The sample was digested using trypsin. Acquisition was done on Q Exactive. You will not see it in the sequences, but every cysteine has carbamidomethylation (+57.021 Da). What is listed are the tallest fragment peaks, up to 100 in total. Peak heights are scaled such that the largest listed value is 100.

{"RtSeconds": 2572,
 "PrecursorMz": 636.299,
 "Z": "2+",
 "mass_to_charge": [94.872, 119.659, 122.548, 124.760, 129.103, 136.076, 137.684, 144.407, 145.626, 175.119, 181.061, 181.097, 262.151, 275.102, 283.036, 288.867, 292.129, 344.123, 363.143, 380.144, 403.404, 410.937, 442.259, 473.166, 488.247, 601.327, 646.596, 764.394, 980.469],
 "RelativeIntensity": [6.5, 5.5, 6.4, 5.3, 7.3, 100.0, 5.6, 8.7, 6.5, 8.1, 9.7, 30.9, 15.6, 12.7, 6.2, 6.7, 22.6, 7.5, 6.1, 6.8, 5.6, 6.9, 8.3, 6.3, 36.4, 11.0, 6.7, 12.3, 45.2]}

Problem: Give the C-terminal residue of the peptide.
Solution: R = arginine.

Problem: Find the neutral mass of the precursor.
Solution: 1270.583 Da = 2 × (m/z − 1.00728).

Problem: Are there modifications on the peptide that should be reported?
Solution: The answer is no.

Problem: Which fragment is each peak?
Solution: 175.12 y1 | 262.15 y2 | 488.25 y4 | 601.33 y5 | 764.39 y6 | 980.47 y8 | 292.13 b2 | 275.10 b2-NH3 | 380.14 SEY internal | 136.08 imm(Y)

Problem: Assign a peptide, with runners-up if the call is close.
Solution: YQSEYIPESR
Confidence: high

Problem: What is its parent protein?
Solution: Histidine ammonia-lyase (HAL, A0A671U271), residues 653 to 662.